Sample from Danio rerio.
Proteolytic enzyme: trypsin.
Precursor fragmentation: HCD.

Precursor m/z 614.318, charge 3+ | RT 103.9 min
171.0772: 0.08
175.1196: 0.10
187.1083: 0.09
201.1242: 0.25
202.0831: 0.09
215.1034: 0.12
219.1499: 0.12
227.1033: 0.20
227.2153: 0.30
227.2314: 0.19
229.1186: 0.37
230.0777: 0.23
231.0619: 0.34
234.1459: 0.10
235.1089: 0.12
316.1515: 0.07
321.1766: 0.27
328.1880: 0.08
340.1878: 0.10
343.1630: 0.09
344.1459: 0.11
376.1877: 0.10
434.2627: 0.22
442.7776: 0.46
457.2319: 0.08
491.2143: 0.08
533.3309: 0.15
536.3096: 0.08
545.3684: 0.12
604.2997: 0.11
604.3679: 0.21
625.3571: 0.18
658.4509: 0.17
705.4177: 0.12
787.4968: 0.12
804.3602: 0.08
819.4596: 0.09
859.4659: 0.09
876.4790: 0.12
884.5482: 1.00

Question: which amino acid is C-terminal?
Lysine (K).

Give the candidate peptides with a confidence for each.
- IDVEFVDFGNTAVISSK, 99%

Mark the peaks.
y2 (234.15) | y3 (321.18) | y4 (434.26) | y5 (533.33) | y6 (604.37) | y7 (705.42) | y8 (819.46) | y9 (876.48) | b2 (229.12) | b3 (328.19) | b4 (457.23) | b5 (604.30) | a2 (201.12) | int(DVE) (344.15) | int(VEF) (376.19) | int(DVEF) (491.21)

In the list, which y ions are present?
y2, y3, y4, y5, y6, y7, y8 and y9.